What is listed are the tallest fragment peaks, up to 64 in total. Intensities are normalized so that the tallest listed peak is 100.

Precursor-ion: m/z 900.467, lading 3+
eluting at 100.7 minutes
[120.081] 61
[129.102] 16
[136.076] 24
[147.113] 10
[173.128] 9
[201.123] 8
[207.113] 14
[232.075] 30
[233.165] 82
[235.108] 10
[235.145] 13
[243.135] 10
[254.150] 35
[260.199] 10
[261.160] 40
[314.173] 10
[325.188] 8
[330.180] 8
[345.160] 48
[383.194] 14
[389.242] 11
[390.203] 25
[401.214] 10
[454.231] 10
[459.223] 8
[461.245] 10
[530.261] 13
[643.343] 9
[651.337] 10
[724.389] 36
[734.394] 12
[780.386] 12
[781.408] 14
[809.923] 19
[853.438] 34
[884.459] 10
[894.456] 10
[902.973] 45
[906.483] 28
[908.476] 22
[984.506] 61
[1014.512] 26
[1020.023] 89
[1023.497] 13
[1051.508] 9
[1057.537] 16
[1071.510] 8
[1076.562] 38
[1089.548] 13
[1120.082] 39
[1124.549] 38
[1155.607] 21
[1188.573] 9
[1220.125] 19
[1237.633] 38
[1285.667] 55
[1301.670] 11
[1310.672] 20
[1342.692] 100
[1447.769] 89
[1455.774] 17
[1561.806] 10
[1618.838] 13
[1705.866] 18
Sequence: FLEASIAYVSGNPILTDKEFDELK
ID confidence: high, 99%
Modifications: none
Chemical formula: C124H191N27O40
Explained intensity: 68%
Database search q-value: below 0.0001
Stretches of unproven order: F1-L2, P13-I14, F20-D21
Labelled peaks:
- 120.081: immonium F
- 129.102: y1-H2O
- 136.076: immonium Y
- 147.113: y1
- 173.128: SI-CO internal
- 201.123: SI internal
- 207.113: AY-CO internal
- 233.165: a2
- 235.108: AY internal
- 243.135: LE internal
- 260.199: y2
- 261.160: b2
- 314.173: LEA internal
- 325.188: NPI internal
- 389.242: y3
- 390.203: b3
- 461.245: b4
- 530.261: b5-H2O
- 643.343: b6-H2O
- 651.337: y5
- 724.389: y12++
- 780.386: y6
- 781.408: y13++
- 809.923: y14++
- 853.438: y15++
- 894.456: p-H2O+++
- 902.973: y16++
- 908.476: y7
- 984.506: y17++
- 1020.023: y18++
- 1023.497: y8
- 1076.562: y19++
- 1120.082: y20++
- 1124.549: y9
- 1155.607: y21++
- 1220.125: y22++
- 1237.633: y10
- 1447.769: y12
- 1561.806: y13
- 1618.838: y14
- 1705.866: y15

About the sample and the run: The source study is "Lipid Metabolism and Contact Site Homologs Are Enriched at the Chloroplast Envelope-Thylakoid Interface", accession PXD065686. The sample derives from Lathyrus oleraceus. Recorded for this sample: material: chloroplast membrane fraction; extract: sucrose gradient membrane fraction, in-gel tryptic digest. Enzymatic digestion was performed using trypsin. The mass spectrometer used for acquisition was Orbitrap Eclipse.